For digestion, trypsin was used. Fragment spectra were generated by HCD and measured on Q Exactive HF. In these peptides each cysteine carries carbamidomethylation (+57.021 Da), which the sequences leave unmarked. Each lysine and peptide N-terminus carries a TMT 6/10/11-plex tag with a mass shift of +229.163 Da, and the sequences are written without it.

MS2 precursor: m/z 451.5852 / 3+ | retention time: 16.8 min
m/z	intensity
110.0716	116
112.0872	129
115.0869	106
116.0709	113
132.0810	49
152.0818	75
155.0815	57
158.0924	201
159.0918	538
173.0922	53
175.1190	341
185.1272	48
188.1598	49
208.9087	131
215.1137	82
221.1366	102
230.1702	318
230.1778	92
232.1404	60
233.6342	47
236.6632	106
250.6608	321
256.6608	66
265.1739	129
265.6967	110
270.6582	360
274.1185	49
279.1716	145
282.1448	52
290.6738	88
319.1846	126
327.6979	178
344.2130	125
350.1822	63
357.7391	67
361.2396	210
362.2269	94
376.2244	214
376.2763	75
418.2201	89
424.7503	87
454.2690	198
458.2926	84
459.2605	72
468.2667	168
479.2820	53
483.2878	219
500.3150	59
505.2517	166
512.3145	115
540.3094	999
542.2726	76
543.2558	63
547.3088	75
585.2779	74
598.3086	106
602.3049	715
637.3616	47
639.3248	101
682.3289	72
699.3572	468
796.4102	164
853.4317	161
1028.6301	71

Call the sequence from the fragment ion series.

Precursor neutral mass is 1351.734 Da (m/z 451.5852, charge state 3+).

y ions in order from the C-terminus, measured from water plus a proton (19.018):
y1 175.1190: +156.1012 = R
y2 232.1404: +57.0214 = G
y3 418.2201: +186.0797 = W
y4 505.2517: +87.0316 = S
y5 602.3049: +97.0532 = P
y6 699.3572: +97.0523 = P
y7 796.4102: +97.0530 = P
y8 853.4317: +57.0215 = G
Delta (MH+ - last y): 499.31 = a gap that may be N + R, after taking off the terminal +229.16 (this step gives no order)

The b ions, taken from the N-terminus, build up from a proton (1.007):
b1 344.2130: +343.2057 = N with the terminal +229.16
b2 500.3150: +156.1020 = R

NRGPPPSWGR matches; calculated mass 1351.731 Da.

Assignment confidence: almost certain, 99%
Explained peaks: 112.0872 = immonium R-NH3, 155.0815 = int GP, 158.0924 = y1-NH3+, 159.0918 = immonium W, 175.1190 = y1+, 215.1137 = y2-NH3+, 230.1702 = intact tag, 232.1404 = y2+, 250.6608 = b2++, 270.6582 = b3-NH3++, 274.1185 = int SW, 279.1716 = b3++, 282.1448 = int PPS, 319.1846 = b4-NH3++, 327.6979 = b4++, 344.2130 = b1+, 350.1822 = y6++, 376.2244 = b5++, 418.2201 = y3+, 424.7503 = b6++, 459.2605 = b7-H2O++, 468.2667 = b7++, 483.2878 = b2-NH3+, 500.3150 = b2+, 505.2517 = y4+, 540.3094 = b3-NH3+, 585.2779 = y5-NH3+, 602.3049 = y5+, 637.3616 = b4-NH3+, 682.3289 = y6-NH3+, 699.3572 = y6+, 796.4102 = y7+, 853.4317 = y8+